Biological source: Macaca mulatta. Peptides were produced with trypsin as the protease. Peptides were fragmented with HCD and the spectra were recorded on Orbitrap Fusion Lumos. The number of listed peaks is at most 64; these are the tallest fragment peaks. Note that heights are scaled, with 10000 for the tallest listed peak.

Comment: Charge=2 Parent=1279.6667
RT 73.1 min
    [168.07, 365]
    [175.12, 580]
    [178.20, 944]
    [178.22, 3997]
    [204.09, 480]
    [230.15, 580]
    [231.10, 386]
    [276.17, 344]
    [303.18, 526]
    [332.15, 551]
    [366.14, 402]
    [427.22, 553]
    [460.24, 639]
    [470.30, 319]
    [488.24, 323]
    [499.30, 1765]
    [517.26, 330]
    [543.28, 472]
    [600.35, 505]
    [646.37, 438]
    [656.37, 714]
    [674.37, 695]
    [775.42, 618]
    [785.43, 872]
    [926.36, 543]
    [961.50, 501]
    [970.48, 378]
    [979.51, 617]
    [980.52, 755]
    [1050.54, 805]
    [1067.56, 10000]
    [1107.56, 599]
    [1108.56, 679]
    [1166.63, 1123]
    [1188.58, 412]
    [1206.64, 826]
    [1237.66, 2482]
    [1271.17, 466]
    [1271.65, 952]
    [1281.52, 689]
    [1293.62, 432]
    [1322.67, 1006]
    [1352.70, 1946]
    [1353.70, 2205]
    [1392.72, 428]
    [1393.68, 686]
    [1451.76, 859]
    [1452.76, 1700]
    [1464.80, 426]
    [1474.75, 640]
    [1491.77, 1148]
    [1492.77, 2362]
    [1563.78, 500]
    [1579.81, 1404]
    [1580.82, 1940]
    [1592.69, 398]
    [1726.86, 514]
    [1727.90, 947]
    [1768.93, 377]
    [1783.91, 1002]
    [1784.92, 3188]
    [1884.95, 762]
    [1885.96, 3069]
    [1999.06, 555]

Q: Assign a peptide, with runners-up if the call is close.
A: TKTETITGFQVDAVPANGQTPVQR 0.99

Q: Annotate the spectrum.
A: 1067.56 -> y10 | 1237.66 -> y12 | 1353.70 -> y13 iso1 | 1352.70 -> y13 | 1580.82 -> y15 iso1 | 499.30 -> y4 | 1579.81 -> y15 | 1491.77 -> b14 | 1166.63 -> y11 | 1783.91 -> y17 | 785.43 -> y7 | 1451.76 -> y14 | 1206.64 -> b11 | 1050.54 -> y10-NH3 | 1884.95 -> y18 | 980.52 -> b9 iso1 | 656.37 -> b6-H2O | 674.37 -> b6 | 1108.56 -> b10 iso1 | 1474.75 -> b14-NH3 | 460.24 -> b4 | 775.42 -> b7 | 979.51 -> b9 | 1107.56 -> b10 | 175.12 -> y1 | 230.15 -> b2 | 332.15 -> internal TET | 303.18 -> y2 | 1726.86 -> y16 | 600.35 -> y5 | 961.50 -> b9-H2O | 543.28 -> b5-H2O | 1271.17 -> precursor-NH3++ | 646.37 -> a6 | 1392.72 -> b13 | 231.10 -> internal TE

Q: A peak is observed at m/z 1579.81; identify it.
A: mz=1579.81; ion=y15; description=the last 15 residues (QVDAVPANGQTPVQR), charge 1+

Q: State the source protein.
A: Fibronectin (FN1, G7N8U7), residues 1927 to 1950.